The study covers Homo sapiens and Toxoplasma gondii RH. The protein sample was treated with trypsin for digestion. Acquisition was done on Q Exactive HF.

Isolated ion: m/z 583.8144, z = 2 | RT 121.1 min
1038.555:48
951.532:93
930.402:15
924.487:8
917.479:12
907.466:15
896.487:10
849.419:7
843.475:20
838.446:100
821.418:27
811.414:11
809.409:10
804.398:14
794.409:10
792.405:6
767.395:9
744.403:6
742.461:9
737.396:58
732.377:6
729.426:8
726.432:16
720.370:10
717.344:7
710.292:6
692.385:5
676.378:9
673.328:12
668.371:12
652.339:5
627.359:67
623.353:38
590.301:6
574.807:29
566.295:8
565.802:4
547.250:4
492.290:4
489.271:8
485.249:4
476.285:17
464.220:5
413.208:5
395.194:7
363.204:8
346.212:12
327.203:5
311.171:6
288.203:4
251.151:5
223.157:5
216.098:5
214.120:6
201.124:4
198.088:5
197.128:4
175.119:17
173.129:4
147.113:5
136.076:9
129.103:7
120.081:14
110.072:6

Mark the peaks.
175.12 = y1 +R, 363.20 = y3 +TS, 476.29 = y4 +L, 623.35 = y5 +F, 737.40 = y6 +N, 838.45 = y7 +T, 951.53 = y8 +L, 1038.56 = y9 +S, 216.10 = b2 +QS, 720.37 = y6-NH3, 821.42 = y7-NH3, 198.09 = b2-H2O, 311.17 = b3-H2O, 413.21 = b4-NH3, 673.33 = b6-H2O, 574.81 = precursor-H2O^2+, 173.13 = int. SL-CO, 201.12 = int. SL, 120.08 = F immonium

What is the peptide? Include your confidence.
QSLTNFLTSR, probability 0.99

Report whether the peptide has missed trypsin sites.
Missed cleavages: none.

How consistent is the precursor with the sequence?
+4.4 ppm, based on a calculated m/z of 583.8118.